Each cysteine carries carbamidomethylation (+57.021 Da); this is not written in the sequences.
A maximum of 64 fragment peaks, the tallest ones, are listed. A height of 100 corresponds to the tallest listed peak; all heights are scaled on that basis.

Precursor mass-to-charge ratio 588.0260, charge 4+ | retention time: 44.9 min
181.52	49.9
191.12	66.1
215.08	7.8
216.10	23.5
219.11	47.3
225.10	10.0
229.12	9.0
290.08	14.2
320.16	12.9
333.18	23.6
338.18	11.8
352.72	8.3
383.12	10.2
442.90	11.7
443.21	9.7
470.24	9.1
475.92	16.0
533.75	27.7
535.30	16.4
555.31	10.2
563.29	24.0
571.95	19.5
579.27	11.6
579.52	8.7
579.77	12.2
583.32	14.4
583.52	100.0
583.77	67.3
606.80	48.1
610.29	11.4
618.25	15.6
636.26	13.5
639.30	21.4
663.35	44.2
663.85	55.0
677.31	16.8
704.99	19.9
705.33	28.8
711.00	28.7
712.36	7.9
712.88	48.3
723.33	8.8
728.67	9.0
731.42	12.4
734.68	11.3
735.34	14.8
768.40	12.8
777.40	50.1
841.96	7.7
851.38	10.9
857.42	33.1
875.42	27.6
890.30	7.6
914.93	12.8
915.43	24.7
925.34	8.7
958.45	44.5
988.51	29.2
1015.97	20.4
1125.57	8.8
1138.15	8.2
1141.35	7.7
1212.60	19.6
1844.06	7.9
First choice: FATNSDCEVISHLYELHGEK - confident, 99%
Mods: only the fixed ones
Elemental formula: C102H153N27O35S
Calculated mass: 2348.0743 Da
Intensity explained: 74%
Cleavages seen: 17 of 19
From protein: Asparagine synthetase [glutamine-hydrolyzing] (CHLRE_01g004300v5, A8JG07)
Location: 97-116
Explained peaks:
583.52  precursor-H2O⁴⁺
583.77  precursor-NH3⁴⁺
191.12  a2
663.85  y11²⁺ 13C
777.40  y13²⁺
712.88  y12²⁺
606.80  y10²⁺
219.11  b2
958.45  y16²⁺
663.35  y11²⁺
857.42  y14²⁺
988.51  y8
711.00  y18³⁺
875.42  y7
915.43  y15²⁺ 13C
563.29  y9²⁺
333.18  y3
216.10  TN internal
639.30  y16³⁺
1212.60  y10
571.95  y14³⁺
677.31  y17³⁺
618.25  b6-H2O
583.32  y5
290.08  CE internal
636.26  b6
320.16  b3
768.40  y13-H2O²⁺
914.93  y15²⁺
338.18  ISH internal
610.29  y15³⁺
734.68  y19³⁺
225.10  SH internal
470.24  y4
229.12  EV internal
1125.57  y9
925.34  b8
712.36  y6

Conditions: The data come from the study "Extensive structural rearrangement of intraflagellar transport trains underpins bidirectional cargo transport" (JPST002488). The sample was sourced from Chlamydomonas reinhardtii. Sample conditions: strain: CC-4422 (dhc1b-3, mt+); genotype: dhc1b-3 temperature-sensitive dynein-2 heavy chain mutant; material: cilia; treatment: 34 °C for 10 hours, in situ DSSO cross-linking; medium: Tris-acetate-phosphate (TAP); extract: DSSO cross-linked peptides, size exclusion chromatography fraction; fraction: SEC C4. Digestion enzyme: trypsin. Instrument for these spectra: Orbitrap Eclipse.